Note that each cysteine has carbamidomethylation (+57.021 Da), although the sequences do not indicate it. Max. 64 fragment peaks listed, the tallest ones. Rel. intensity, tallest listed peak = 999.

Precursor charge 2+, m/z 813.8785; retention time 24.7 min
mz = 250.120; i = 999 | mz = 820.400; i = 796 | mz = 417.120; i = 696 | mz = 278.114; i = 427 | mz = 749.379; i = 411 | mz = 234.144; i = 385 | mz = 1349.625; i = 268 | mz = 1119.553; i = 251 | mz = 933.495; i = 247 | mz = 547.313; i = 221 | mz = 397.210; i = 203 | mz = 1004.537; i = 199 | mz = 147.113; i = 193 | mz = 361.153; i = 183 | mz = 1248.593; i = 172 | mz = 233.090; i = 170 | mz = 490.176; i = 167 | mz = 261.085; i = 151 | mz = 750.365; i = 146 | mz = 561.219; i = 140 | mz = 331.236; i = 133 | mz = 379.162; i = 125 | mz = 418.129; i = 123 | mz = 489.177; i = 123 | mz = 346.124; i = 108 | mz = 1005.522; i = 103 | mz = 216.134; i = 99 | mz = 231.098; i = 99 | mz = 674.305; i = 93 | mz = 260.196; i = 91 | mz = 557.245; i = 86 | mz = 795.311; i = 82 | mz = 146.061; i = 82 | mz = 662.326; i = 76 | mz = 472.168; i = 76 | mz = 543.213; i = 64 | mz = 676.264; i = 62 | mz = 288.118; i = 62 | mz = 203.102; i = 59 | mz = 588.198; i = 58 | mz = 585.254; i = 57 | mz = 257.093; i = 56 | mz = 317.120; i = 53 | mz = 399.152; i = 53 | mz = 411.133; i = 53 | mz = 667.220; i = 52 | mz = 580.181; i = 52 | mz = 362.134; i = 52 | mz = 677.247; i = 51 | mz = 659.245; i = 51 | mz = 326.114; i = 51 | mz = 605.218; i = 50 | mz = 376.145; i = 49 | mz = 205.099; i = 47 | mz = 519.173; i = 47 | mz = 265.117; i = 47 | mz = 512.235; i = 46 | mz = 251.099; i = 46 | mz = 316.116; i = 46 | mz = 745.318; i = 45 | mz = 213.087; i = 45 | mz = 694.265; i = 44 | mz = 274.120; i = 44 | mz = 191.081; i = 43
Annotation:
y1	147.113
internal-TE-CO	203.102
internal-TE-H2O	213.087
internal-TE	231.098
a2	250.120
y2	260.196
b2-NH3	261.085
internal-YT	265.117
b2	278.114
internal-SEA	288.118
internal-EDA	316.116
y3	331.236
internal-TED	346.124
b3-H2O	361.153
b3-NH3	362.134
b3	379.162
y5	547.313
b5-H2O	605.218
y6	662.326
b6-H2O	676.264
b6-NH3	677.247
b6	694.265
y7	749.379
y8	820.400
y9	933.495
y10	1004.537
y11	1119.553
y12	1248.593
y13	1349.625
Candidates: {"NYTEDAIASDSEAIK": "99%"}
Calculated mass: 1625.7421 Da
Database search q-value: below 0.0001
Protein match: Proteasome subunit alpha-type 8 (PSMA8, Q8TAA3)
Organism: Homo sapiens
Observed mass: 1625.742 Da

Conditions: Derived from Homo sapiens. Sample conditions: material: spermatozoa; clinical group: healthy normozoospermic fertile. Proteolysis was carried out with trypsin. These spectra were measured on Q Exactive HF.